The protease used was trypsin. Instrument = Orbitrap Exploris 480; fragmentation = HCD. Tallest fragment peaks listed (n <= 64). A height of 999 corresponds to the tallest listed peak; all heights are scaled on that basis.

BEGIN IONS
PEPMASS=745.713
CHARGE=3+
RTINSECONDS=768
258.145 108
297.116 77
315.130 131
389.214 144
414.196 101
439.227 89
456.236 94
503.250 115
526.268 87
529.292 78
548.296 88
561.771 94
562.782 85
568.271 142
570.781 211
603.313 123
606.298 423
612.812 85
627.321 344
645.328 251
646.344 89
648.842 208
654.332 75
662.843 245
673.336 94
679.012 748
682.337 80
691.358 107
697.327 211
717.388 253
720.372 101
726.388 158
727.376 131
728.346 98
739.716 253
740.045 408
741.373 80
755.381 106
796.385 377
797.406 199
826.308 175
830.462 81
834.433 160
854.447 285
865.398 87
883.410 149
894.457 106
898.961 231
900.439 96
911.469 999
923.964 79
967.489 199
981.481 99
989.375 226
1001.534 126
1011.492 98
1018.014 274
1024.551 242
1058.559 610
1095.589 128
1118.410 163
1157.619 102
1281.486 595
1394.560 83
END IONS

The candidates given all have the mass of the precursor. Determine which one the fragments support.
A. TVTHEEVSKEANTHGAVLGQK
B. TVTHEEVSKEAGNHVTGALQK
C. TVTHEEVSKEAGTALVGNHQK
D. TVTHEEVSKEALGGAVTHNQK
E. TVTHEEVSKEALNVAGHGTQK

Answer: D
Matched b and y ions: 17 for A, 17 for B, 18 for C, 28 for D and 21 for E.

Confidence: 99%
Assignments:
ion	m/z
y2-17	258.145
y3	389.214
b4	439.227
y9^2	456.236
y4	526.268
y11^2	548.296
b10-18^2	561.771
b5	568.271
b10^2	570.781
b11^2	606.298
y12^2	612.812
y5	627.321
y18^3	645.328
b12-17^2	654.332
b12^2	662.843
y19^3	679.012
b13-18^2	682.337
b13^2	691.358
b6	697.327
y14^2	720.372
y6	726.388
precursor-18^3	739.716
precursor-17^3	740.045
b15^2	755.381
b7	796.385
y16^2	834.433
y8	854.447
b8-18	865.398
b8	883.410
y9-17	894.457
y17^2	898.961
y9	911.469
b18^2	923.964
y18^2	967.489
b9	1011.492
y19^2	1018.014
y10	1024.551
y20-18^2	1058.559
y11	1095.589